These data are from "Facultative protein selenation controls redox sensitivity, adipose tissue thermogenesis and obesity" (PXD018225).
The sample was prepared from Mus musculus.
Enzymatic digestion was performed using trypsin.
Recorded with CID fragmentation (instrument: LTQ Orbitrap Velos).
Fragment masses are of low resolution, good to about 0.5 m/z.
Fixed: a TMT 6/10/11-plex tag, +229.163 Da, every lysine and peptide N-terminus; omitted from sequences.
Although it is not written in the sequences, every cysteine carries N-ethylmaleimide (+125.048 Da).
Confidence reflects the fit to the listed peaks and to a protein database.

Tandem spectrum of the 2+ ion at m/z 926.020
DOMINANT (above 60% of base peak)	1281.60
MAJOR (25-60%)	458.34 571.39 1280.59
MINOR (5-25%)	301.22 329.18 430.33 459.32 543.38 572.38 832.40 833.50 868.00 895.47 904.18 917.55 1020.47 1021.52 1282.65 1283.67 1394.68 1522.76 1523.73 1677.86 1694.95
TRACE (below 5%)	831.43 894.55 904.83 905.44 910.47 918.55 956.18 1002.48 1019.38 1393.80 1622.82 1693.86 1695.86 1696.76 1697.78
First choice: VEIPYSTPNSFVLR - 0.90
Elemental formula: C83[13C]4H136N19[15N]O24 | Intensity explained: 44% | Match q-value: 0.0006 | Organism: Mus musculus | Observed mass: 1850.025 Da | Order not shown by the fragments: P4-Y5, S6-T7, P8-R14
Peak assignments:
  832.40 y7
  1020.47 y9
  1280.59 y11
  1393.80 y12
  1522.76 y13
  329.18 b1
  458.34 b2
  571.39 b3
  831.43 b5
  1019.38 b7
  1002.48 y9-H2O
  301.22 a1
  430.33 a2
  543.38 a3
  459.32 b2 iso1
  572.38 b3 iso1
  1021.52 y9 iso1